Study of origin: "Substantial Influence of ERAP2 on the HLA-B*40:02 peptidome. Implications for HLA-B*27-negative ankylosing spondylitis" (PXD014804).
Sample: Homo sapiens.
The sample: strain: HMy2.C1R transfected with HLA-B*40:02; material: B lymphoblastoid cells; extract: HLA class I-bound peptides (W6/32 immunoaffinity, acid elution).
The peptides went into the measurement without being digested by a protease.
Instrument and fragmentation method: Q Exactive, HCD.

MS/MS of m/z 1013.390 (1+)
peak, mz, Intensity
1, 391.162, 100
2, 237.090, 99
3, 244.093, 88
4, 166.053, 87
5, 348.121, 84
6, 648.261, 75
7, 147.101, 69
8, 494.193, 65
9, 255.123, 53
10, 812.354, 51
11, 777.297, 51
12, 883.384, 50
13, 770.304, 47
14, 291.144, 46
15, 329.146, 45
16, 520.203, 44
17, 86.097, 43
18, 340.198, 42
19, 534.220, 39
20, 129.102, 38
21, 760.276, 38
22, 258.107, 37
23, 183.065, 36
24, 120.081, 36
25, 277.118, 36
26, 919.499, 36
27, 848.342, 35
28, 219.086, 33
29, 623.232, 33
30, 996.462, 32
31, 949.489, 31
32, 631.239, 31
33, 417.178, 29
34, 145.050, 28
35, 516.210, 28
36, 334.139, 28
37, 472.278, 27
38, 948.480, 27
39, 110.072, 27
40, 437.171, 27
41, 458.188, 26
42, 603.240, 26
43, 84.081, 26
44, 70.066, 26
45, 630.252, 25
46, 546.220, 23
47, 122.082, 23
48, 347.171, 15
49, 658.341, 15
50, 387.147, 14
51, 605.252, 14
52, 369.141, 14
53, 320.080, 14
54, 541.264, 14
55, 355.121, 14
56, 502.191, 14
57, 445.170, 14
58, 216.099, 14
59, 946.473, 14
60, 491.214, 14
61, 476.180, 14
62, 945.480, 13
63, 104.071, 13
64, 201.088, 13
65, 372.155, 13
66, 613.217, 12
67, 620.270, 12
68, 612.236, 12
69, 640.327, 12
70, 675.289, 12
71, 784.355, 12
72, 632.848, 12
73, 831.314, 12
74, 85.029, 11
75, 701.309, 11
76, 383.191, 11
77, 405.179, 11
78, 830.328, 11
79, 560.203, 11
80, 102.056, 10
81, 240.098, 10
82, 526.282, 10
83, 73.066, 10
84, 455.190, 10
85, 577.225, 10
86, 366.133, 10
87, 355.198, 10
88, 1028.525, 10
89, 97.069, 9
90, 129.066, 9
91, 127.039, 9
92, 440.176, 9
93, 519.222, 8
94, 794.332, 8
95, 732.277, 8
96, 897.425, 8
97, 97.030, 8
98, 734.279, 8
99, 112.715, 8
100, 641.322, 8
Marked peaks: 237.09 y2 | 366.13 y3 | 494.19 y4 | 623.23 y5 | 770.30 y6 | 244.09 b2 | 391.16 b3 | 520.20 b4 | 648.26 b5 | 348.12 y3-H2O | 476.18 y4-H2O | 502.19 b4-H2O | 630.25 b5-H2O | 631.24 b5-NH3 | 760.28 b6-NH3 | 216.10 a2 | 620.27 a5 | 405.18 internal FEQ | 534.22 internal FEQE | 102.06 E immonium | 120.08 F immonium
ID: QDFEQEM(+15.99)A - 0.75